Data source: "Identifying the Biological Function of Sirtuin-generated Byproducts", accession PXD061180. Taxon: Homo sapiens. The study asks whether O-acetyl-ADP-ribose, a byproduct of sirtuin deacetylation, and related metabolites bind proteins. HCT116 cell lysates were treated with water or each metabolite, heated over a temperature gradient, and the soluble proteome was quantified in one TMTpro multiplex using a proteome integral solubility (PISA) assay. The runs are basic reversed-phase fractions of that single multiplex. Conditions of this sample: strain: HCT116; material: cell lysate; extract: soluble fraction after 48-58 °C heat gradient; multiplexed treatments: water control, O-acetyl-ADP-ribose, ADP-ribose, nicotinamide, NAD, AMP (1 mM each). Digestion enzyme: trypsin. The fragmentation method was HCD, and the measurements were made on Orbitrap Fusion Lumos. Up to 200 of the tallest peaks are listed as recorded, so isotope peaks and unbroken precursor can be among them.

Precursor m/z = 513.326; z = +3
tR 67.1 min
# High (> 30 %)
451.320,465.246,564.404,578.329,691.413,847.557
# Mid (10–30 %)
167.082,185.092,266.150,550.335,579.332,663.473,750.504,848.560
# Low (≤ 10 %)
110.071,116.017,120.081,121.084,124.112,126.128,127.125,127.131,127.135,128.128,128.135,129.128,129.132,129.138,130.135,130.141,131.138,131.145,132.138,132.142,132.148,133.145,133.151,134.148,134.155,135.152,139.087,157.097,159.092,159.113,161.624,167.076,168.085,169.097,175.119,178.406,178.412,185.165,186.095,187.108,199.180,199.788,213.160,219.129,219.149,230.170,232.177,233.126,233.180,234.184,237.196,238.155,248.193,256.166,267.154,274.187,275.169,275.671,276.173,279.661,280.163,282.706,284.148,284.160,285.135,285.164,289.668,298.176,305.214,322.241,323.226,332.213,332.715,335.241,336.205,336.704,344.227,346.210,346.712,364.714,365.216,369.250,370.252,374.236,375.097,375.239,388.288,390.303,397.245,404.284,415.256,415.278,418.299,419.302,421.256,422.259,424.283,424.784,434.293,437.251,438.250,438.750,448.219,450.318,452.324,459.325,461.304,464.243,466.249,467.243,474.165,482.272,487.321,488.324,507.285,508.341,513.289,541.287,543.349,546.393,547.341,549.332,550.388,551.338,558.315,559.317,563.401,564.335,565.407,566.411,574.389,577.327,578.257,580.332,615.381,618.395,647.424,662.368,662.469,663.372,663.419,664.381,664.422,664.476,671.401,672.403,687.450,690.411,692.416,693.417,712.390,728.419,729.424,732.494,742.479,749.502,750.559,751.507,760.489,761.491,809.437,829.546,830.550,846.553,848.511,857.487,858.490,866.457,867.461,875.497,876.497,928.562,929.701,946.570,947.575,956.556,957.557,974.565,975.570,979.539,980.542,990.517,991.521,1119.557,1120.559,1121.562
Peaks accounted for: reporter 126.128 | reporter 127.125 | reporter 127.131 | reporter 127.135 | reporter 128.128 | reporter 128.135 | reporter 129.128 | reporter 129.132 | reporter 129.138 | reporter 130.135 | reporter 130.141 | reporter 131.138 | reporter 131.145 | reporter 132.138 | reporter 132.142 | reporter 132.148 | reporter 133.145 | reporter 133.151 | reporter 134.148 | reporter 134.155 | reporter 135.152 | int PS-CO 157.097 | int SV-CO 159.113 | int PS-H2O 167.082 | int PS-H2O isotope 168.085 | int SV-H2O 169.097 | int PS 185.092 | int VI-CO 185.165 | int PS isotope 186.095 | int SV 187.108 | int VI 213.160 | int PSV-H2O 266.150 | int PSV-H2O isotope 267.154 | int IPS-H2O 280.163 | y2^2 282.706 | int PSV 284.160 | int PSV isotope 285.164 | int IPS 298.176 | cleaved tag 305.214 | int IPSV 397.245 | y5-H2O^2 415.278 | y5^2 424.283 | y5^2 isotope 424.784 | y1-NH3 434.293 | a1 437.251 | a1 isotope 438.250 | y1 451.320 | y1 isotope 452.324 | b1 465.246 | b1 isotope 466.249 | y2-H2O 546.393 | a2 550.335 | a2 isotope 551.338 | y2 564.404 | y2 isotope 565.407 | y2 2nd isotope 566.411 | b2 578.329 | b2 isotope 579.332 | b2 2nd isotope 580.332 | a3 663.419 | y3 663.473 | a3 isotope 664.422 | y3 isotope 664.476 | b3 691.413 | b3 isotope 692.416 | b3 2nd isotope 693.417 | y4-H2O 732.494 | y4 750.504 | y4 isotope 751.507 | y5-H2O 829.546 | y5-H2O isotope 830.550 | y5 847.557 | y5 isotope 848.560 | b5-H2O 857.487 | b5-H2O isotope 858.490 | b5 875.497 | b5 isotope 876.497 | a6 946.570 | a6 isotope 947.575 | b6-H2O 956.556 | b6-H2O isotope 957.557 | b6 974.565 | b6 isotope 975.570
Candidate sequences:
- [TMTpro]-C[Carbamidomethyl]IIPSVIK[TMTpro], probability 0.99
Mods: a TMTpro tag on the N-terminus, carbamidomethylation on C1 and a TMTpro tag on K8; Monoisotopic mass: 1536.9559 Da; Backbone bonds with an ion: 7 of 7; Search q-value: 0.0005; Protein: Actin-related protein 10 (ACTR10, Q9NZ32); Location: 37-44; Organism: Homo sapiens; Precursor neutral mass: 1536.956 Da
Likely also present: [TMTpro]-IEDFGLHFVR, 3+, precursor 512.96. Ions: y1 175.119 | y2 274.187 | y3 421.256 | b2 547.341 | y4 558.315 | b3 662.368 | y5 671.401 | y6 728.419 | b4 809.437 | b5 866.457 | b6 979.539 | y8 990.517 | y9 1119.557